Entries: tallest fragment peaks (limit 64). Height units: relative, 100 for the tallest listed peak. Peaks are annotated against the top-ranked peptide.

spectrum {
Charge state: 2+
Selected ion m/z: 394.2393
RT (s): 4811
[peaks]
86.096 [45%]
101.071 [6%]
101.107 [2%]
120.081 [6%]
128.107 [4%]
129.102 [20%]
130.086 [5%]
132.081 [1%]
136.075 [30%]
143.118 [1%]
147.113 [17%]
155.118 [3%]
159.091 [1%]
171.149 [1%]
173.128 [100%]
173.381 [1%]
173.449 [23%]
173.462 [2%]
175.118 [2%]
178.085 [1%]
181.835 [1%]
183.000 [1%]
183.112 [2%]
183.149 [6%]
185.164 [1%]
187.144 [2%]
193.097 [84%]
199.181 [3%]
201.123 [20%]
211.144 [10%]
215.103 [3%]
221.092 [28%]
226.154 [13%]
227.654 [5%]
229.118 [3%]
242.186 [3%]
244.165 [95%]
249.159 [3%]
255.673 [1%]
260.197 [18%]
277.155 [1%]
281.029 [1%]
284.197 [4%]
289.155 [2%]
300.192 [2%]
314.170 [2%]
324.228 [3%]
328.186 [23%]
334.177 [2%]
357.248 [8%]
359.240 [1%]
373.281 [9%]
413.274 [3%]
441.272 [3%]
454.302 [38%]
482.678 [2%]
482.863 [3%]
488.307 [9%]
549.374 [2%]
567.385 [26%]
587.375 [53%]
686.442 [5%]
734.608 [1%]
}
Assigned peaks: 147.11 y1 +K, 244.17 y2 +P, 357.25 y3 +L, 454.30 y4 +P, 227.65 y4²⁺, 567.39 y5 +L, 284.20 y5²⁺, 221.09 b2 +GY, 334.18 b3 +L, 129.10 y1-H2O, 130.09 y1-NH3, 226.15 y2-H2O, 193.10 a2, 183.15 internal LP-CO, 211.14 internal LP, 249.16 internal YL-CO, 277.16 internal YL, 324.23 internal LPL, 86.10 immonium L/I, 101.11 immonium K, 136.08 immonium Y
Rank 1: GYLPLPK (secure)
Mods: none | Elemental formula: C39H62N8O9 | Calculated monoisotopic mass: 786.4640 Da | Precursor mass error: +0.1 ppm | Cleavages seen: 5 of 6 | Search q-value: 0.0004 | Protein: Aldo/keto reductase (WMQ36_11640, A0ABV1D5E4) | Protein positions: 233-239 | Protein's organism: Enterocloster hominis | Measured neutral mass: 786.464 Da | Order taken from the database: G1-Y2

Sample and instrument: The protein sample was treated with trypsin for digestion. The instrument used was Orbitrap Fusion.